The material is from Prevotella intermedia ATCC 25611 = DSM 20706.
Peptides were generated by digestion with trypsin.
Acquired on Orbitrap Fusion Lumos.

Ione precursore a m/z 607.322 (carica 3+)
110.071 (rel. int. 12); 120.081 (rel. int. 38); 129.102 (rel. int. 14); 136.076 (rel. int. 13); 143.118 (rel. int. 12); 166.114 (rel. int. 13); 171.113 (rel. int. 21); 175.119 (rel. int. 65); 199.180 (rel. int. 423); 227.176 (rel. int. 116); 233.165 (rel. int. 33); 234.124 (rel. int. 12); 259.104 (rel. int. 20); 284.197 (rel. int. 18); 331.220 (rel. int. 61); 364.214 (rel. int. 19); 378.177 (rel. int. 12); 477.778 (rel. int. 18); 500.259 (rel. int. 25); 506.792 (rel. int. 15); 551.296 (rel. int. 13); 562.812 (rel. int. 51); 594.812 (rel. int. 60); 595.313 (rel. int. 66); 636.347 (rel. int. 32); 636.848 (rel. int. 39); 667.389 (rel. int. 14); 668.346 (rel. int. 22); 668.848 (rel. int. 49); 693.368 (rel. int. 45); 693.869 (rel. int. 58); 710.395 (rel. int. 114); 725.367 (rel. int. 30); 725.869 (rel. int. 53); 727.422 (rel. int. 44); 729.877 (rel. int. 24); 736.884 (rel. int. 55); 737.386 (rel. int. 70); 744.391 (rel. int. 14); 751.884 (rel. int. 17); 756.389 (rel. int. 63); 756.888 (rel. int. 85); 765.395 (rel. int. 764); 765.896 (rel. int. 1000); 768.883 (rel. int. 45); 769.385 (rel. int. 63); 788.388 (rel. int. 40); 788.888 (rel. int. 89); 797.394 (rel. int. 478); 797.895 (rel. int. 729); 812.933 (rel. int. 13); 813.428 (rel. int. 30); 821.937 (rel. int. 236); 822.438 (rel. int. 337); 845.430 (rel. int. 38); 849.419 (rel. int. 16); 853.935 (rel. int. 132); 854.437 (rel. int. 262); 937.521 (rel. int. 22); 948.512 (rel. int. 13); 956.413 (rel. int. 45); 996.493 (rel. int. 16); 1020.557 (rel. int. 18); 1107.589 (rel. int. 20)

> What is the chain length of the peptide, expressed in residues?
A total of 16 residues.

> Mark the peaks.
- y_1 +R, 175.12
- y_2 +R, 331.22
- y_2(2+), 166.11
- y_6, 727.42
- y_6(2+), 364.21
- y_8(2+) +NL, 477.78
- y_9(2+) +M[Oxidation], 551.30
- y_10(2+) +S, 594.81
- y_11(2+) +F, 668.35
- y_12(2+) +N, 725.37
- y_13(2+) +S, 768.88
- y_14(2+) +G, 797.39
- y_15(2+) +L, 853.94
- b_2 +IL, 227.18
- b_3 +G, 284.20
- y_4-NH3, 500.26
- y_6-NH3, 710.40
- y_8-NH3, 937.52
- y_10-CH4SO(2+), 562.81
- y_11-CH4SO(2+), 636.35
- y_12-CH4SO(2+), 693.37
- y_13-CH4SO(2+), 736.88
- y_14-CH4SO(2+), 765.40
- y_14-H2O(2+), 788.39
- y_14-NH3(2+), 788.89
- y_15-CH4SO(2+), 821.94
- y_15-NH3(2+), 845.43
- a_2, 199.18
- int(GSN), 259.10
- imm F, 120.08
- y_10(2+) 13C, 595.31
- y_11-CH4SO(2+) 13C, 636.85
- y_12-CH4SO(2+) 13C, 693.87
- y_13-CH4SO(2+) 13C, 737.39
- y_14-CH4SO(2+) 13C, 765.90
- y_13(2+) 13C, 769.39
- y_14(2+) 13C, 797.90
- y_15-CH4SO(2+) 13C, 822.44
- y_15(2+) 13C, 854.44

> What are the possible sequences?
1. ILGSNFSM[Oxidation]NLPLGERR - high, 99%

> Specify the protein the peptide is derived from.
DUF4230 domain-containing protein (CTM58_04030, A0A2M8TTU1), residues 70 to 85 (not unique: other genes encoding it, 9).

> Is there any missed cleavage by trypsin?
Yes: after R15 (1 in all).